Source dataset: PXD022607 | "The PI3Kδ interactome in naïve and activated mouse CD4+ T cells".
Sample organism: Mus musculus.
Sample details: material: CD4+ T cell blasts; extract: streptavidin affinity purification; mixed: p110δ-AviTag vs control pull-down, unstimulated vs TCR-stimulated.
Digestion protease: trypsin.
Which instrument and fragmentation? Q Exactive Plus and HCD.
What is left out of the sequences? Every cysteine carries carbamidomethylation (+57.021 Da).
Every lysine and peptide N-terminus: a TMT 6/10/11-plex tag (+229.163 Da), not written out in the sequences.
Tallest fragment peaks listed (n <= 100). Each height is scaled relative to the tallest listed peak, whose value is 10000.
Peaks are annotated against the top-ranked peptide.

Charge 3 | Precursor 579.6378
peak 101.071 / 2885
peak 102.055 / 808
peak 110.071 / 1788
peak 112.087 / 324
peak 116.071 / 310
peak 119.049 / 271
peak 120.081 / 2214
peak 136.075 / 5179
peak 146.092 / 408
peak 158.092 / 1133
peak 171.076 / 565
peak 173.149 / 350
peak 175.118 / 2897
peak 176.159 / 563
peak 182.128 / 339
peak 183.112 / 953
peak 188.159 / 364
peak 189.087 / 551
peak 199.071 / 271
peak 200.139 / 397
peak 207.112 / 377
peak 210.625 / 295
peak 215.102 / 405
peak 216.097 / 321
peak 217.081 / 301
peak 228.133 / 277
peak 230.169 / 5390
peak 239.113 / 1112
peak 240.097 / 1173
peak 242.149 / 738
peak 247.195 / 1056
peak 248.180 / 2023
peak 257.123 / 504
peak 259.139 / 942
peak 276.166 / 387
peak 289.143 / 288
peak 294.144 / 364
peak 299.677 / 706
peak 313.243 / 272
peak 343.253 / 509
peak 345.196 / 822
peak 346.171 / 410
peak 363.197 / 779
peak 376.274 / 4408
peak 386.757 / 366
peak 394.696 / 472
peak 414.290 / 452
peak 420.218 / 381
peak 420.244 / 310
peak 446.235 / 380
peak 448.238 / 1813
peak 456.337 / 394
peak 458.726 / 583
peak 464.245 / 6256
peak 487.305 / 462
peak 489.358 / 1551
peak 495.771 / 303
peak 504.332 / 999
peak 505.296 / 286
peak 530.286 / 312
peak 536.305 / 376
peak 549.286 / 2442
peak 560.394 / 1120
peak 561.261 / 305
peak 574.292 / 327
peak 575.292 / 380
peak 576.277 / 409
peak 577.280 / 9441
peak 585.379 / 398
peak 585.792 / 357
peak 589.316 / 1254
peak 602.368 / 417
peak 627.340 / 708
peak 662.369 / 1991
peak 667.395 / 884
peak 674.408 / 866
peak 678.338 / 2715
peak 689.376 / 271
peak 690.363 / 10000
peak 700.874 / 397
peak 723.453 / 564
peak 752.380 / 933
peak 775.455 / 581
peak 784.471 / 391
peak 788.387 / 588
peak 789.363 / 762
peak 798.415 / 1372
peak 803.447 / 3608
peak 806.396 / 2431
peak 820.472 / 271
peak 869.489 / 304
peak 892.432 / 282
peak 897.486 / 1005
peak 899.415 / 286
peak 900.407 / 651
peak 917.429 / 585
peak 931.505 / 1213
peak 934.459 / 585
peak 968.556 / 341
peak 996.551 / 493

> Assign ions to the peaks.
175.118 is y1 | 276.166 is y2 | 363.197 is y3 | 464.245 is y4 | 678.338 is y6 | 806.396 is y7 | 934.459 is y8 | 448.238 is b1 | 577.280 is b2 | 690.363 is b3 | 803.447 is b4 | 931.505 is b5 | 158.092 is y1-NH3 | 259.139 is y2-NH3 | 346.171 is y3-NH3 | 446.235 is y4-H2O | 561.261 is y5-H2O | 788.387 is y7-H2O | 789.363 is y7-NH3 | 394.696 is y7-H2O++ | 917.429 is y8-NH3 | 458.726 is y8-H2O++ | 420.244 is a1 | 549.286 is a2 | 662.369 is a3 | 775.455 is a4 | 171.076 is internal TS-H2O | 189.087 is internal TS | 199.071 is internal DT-H2O | 200.139 is internal QV-CO | 215.102 is internal VD | 217.081 is internal DT | 228.133 is internal QV | 242.149 is internal LQ | 257.123 is internal QQ | 101.071 is Q immonium | 102.055 is E immonium | 112.087 is R-NH3 immonium | 230.169 is tag ion

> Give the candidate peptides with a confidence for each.
W(+31.99)ELLQQVDTSTR, probability 0.90